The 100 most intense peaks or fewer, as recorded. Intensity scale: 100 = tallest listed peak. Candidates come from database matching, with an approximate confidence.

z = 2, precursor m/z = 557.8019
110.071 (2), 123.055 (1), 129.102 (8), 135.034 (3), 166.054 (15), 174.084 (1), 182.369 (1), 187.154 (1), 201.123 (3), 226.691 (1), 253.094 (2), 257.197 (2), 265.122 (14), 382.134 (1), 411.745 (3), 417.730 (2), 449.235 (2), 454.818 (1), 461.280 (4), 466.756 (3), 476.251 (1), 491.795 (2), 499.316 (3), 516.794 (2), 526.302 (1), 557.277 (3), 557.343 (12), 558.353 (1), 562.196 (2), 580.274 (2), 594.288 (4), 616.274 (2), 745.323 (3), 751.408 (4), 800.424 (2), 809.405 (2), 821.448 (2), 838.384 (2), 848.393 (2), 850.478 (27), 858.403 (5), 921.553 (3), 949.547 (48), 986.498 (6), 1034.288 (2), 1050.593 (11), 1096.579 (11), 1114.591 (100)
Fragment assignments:
* 166.05 = y1 +M[+15.9949]
* 265.12 = y2 +V
* 616.27 = y5 +HDV
* 745.32 = y6 +E
* 858.40 = y7 +I
* 986.50 = y8 +K
* 257.20 = b2 +KK
* 751.41 = b6
* 850.48 = b7 +V
* 949.55 = b8 +V
* 201.12 = y2-CH4SO
* 921.55 = a8
* 1114.59 = precursor
* 253.09 = int. HD
* 382.13 = int. EHD
* 110.07 = immonium H
Best hit: KKIEHDVVM[+15.9949] [0.99]
Mods: oxidation on M9; Molecular formula: C48H83N13O15S; Calculated mass: 1113.5852 Da; Error: +3.6 ppm; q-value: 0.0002; Precursor neutral mass: 1113.589 Da

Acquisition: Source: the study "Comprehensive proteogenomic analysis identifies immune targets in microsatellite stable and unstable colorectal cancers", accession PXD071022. This one is from Homo sapiens. Sample conditions: material: primary tumor tissue (colon); clinical group: colorectal adenocarcinoma; extract: HLA class I peptides (W6/32 immunoprecipitation). A protease was not used on the sample before the peptides were measured. Spectrometer: Orbitrap Ascend.